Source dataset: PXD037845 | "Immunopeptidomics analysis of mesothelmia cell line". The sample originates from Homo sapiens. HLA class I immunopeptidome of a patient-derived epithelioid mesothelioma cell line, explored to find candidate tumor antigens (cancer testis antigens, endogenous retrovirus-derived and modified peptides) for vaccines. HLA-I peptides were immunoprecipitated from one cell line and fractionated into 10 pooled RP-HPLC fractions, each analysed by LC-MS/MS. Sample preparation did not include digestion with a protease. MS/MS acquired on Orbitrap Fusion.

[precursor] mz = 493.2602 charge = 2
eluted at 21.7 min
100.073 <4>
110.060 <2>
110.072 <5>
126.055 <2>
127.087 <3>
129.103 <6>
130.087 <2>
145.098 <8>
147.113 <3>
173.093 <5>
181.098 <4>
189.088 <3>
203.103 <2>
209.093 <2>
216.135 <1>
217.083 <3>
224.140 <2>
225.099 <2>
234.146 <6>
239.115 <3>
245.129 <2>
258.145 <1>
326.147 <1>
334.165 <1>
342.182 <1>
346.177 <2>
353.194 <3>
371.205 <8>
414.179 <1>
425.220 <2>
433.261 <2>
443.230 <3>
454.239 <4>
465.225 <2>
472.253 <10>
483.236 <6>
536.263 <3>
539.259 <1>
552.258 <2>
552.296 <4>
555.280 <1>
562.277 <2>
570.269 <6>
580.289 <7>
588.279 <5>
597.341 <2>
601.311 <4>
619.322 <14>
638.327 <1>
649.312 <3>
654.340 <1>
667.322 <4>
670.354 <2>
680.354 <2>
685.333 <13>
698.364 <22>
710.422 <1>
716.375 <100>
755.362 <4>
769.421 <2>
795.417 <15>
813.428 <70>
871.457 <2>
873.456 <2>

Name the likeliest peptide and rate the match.
ATPPFTHSK
ID confidence: 99%

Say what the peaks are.
Imm-H (110.072) | y_1-H2O (129.103) | y_1-NH3 (130.087) | a_2 (145.098) | y_1 (147.113) | b_2 (173.093) | y_2-H2O (216.135) | internal HS (225.099) | y_2 (234.146) | internal TH (239.115) | internal PF (245.129) | internal THS (326.147) | internal PPF (342.182) | internal PFT (346.177) | y_3-H2O (353.194) | y_3 (371.205) | internal TPPF (443.230) | y_4-H2O (454.239) | y_4 (472.253) | internal PFTH (483.236) | internal PFTHS (570.269) | internal PPFTH (580.289) | y_5-H2O (601.311) | y_5 (619.322) | internal PPFTHS (667.322) | y_6-H2O (698.364) | y_6 (716.375) | y_7-H2O (795.417) | y_7 (813.428)

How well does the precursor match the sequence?
m/z calculated: 493.2587. Resulting error: +3.0 ppm.